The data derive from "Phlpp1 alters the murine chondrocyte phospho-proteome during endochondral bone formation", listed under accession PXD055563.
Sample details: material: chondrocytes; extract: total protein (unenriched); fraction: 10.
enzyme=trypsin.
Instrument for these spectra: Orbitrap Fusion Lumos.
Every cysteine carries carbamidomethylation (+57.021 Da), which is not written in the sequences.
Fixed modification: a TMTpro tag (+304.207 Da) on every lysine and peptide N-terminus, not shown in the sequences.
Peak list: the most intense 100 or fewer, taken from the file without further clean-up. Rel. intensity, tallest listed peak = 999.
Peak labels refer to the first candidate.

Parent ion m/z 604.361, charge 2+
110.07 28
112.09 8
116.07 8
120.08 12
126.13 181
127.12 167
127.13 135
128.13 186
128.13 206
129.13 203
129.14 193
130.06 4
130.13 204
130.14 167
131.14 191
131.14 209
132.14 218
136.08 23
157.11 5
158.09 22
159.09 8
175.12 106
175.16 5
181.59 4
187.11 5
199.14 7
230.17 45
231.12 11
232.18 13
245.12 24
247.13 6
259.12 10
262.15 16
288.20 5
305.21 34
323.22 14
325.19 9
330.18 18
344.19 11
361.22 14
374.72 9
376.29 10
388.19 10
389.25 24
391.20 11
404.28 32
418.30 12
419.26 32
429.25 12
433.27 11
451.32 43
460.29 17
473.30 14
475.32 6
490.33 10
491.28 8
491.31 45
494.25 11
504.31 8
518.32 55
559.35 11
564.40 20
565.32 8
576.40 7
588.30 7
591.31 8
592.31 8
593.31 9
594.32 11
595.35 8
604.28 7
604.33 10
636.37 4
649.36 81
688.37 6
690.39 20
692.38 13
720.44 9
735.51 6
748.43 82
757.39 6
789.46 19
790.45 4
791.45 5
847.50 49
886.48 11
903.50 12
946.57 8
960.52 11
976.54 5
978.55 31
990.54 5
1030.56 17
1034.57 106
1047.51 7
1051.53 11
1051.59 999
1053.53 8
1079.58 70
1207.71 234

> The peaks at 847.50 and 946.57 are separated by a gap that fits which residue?
Taking the difference yields 99.07, in agreement with valine (V), residue mass 99.07.

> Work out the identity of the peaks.
mz,ion
1207.71,p+
132.14,reporter ion
131.14,reporter ion
128.13,reporter ion
130.13,reporter ion
129.13,reporter ion
129.14,reporter ion
131.14,reporter ion
128.13,reporter ion
126.13,reporter ion
127.12,reporter ion
130.14,reporter ion
127.13,reporter ion
175.12,y(1)+
748.43,b(4)+
649.36,b(3)+
518.32,b(2)+
847.50,b(5)+
305.21,tag ion
419.26,b(1)+
245.12,y(2)-NH3+
158.09,y(1)-NH3+
690.39,y(6)+
789.46,y(7)+
330.18,internal VMV
460.29,y(4)+
262.15,y(2)+
361.22,y(3)+
429.25,internal VMVV
344.19,y(3)-NH3+
559.35,y(5)+
490.33,a(2)+
720.44,a(4)+
112.09,Imm-R-NH3
946.57,b(6)+
595.35,p-H2O++
157.11,y(1)-H2O+

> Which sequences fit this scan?
NVMVVVSR
Conf.: very strong, 99%

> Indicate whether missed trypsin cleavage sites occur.
Zero missed sites.

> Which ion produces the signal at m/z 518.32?
m/z 518.32 is due to b(2)+, that is, the first 2 residues (NV), charge 1+.

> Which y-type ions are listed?
y1, y2, y3, y4, y5, y6 and y7.

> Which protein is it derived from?
Protein IMPACT (Impact, O55091), residues 258 to 265.